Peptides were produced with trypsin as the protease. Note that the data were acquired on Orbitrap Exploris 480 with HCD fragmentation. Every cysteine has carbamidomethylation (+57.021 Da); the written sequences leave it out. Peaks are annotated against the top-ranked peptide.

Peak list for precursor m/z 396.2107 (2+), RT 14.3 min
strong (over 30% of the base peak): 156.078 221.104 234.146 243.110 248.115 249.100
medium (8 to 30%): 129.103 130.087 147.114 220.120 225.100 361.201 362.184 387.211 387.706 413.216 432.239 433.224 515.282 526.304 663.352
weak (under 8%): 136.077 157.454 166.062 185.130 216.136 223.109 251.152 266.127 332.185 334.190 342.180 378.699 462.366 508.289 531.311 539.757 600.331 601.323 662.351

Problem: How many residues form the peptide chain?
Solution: Length: 7 residues.

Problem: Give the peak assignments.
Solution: 156.078 (y1 +H), 243.110 (y2 +S), 342.180 (y3 +V), 413.216 (y4 +A), 526.304 (y5 +L), 332.185 (y6²⁺ +H), 266.127 (b2 +QH), 225.100 (y2-H2O), 508.289 (y5-H2O), 248.115 (b2-H2O), 249.100 (b2-NH3), 361.201 (b3-H2O), 362.184 (b3-NH3), 432.239 (b4-H2O), 433.224 (b4-NH3), 531.311 (b5-H2O), 387.211 (parent-H2O²⁺), 387.706 (parent-NH3²⁺), 185.130 (int(LA)), 251.152 (int(HL))

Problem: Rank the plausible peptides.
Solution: QHLAVSH
Estimated probability: 99%
Other candidates: nothing close

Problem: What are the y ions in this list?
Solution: y1, y2, y3, y4, y5 and y6.

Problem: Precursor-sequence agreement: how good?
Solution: Referenced to the computed m/z of 396.2116, the error is -2.2 ppm.

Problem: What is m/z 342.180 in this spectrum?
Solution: That's y3 at m/z 342.180, in other words the last 3 residues (VSH), charge 1+.